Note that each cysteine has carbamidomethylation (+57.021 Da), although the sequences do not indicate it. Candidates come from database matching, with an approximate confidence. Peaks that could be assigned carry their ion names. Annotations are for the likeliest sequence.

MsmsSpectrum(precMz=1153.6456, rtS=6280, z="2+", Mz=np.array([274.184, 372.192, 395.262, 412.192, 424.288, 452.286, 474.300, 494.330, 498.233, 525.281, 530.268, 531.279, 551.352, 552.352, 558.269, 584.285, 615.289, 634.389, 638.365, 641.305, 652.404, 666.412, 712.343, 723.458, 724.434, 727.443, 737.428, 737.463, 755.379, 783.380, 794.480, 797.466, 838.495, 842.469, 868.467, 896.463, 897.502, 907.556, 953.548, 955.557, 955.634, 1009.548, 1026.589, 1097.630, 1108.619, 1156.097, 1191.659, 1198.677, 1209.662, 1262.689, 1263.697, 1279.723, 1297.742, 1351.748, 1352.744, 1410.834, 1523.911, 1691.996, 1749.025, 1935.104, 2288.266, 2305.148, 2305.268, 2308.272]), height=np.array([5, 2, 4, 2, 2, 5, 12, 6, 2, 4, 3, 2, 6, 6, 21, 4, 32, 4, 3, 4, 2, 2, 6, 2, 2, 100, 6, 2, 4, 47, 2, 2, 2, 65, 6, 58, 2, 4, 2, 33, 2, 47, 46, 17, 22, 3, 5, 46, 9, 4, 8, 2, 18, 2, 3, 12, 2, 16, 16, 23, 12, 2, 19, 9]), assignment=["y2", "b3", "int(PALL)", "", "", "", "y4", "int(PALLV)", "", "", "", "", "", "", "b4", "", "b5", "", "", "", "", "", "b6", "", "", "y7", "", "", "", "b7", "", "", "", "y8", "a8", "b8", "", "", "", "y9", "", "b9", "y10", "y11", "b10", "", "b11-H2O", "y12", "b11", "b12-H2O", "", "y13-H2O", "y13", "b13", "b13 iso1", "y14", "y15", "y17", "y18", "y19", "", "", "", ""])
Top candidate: [Gln->pyro-Glu]-QFLWGPALLVTAALDPGVTVVR
Match confidence: 99%
Competing matches: n/a
Modified residues: cyclisation to pyroglutamate on the N-terminus | Error: -2.9 ppm | Bonds covered: 15 of 21 | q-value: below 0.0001 | Precursor neutral mass: 2305.277 Da | Order not shown by the fragments: Q1-L3, P16-V18, T19-V20, V21-R22

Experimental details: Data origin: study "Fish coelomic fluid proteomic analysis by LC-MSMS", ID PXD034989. Protein digestion was performed with trypsin. Acquisition instrument: timsTOF Pro.